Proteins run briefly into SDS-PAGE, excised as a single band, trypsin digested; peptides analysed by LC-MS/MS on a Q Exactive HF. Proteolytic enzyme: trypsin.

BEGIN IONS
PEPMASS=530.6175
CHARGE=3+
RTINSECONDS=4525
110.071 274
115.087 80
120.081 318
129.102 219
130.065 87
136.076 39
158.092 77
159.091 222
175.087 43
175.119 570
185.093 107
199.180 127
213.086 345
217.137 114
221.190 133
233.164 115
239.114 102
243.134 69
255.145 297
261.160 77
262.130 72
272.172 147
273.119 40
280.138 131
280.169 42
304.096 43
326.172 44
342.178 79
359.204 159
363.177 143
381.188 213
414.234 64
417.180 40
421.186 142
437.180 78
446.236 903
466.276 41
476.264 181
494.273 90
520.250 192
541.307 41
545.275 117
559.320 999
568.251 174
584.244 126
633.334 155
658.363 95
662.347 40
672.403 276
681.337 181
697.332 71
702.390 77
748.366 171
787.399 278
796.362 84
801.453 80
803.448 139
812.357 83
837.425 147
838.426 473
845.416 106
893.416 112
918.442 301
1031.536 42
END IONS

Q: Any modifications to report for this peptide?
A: No, nothing to report.

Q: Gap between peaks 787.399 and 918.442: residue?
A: The gap amounts to 131.043; the matching residue is methionine (M) at residue mass 131.040.

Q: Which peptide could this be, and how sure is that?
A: LKGDMLEMILSSPR
Est. probability: 0.98
Could also be: none

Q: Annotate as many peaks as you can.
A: y1-NH3+ = 158.092; y1+ = 175.119; int SP = 185.093; int LE = 243.134; y2-NH3+ = 255.145; y2+ = 272.172; int GDM = 304.096; y3-NH3+ = 342.178; y3+ = 359.204; b4+ = 414.234; int GDML = 417.180; y4+ = 446.236; y5-H2O+ = 541.307; b5+ = 545.275; y5+ = 559.320; b6+ = 658.363; y6+ = 672.403; b7+ = 787.399; y7+ = 803.448; b8+ = 918.442; b9+ = 1031.536

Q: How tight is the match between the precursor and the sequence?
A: We calculate m/z 530.6178, so the error is -0.6 ppm.

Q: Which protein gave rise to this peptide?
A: protein kinase C (DPMN_096446, A0A9D4L9S1), residues 557 to 570.

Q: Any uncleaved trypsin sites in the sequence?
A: Yes; the enzyme missed 1, after K2.

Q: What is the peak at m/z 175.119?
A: m/z 175.119 is labelled y1+, which refers to the last residue (R), charge 1+.